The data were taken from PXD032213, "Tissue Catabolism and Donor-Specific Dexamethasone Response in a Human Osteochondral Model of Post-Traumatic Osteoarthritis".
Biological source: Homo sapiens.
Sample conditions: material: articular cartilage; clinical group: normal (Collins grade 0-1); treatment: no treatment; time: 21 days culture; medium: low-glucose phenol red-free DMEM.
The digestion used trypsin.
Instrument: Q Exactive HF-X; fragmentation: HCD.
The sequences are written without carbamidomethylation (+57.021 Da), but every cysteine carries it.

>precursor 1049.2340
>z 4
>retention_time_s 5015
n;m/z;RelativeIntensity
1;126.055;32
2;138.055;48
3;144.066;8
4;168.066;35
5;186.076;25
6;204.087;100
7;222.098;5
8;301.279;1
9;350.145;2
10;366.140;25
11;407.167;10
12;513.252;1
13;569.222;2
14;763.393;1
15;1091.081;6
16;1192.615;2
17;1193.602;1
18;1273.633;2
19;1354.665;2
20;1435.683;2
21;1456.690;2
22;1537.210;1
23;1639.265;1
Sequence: none found
Neutral mass: 4192.907 Da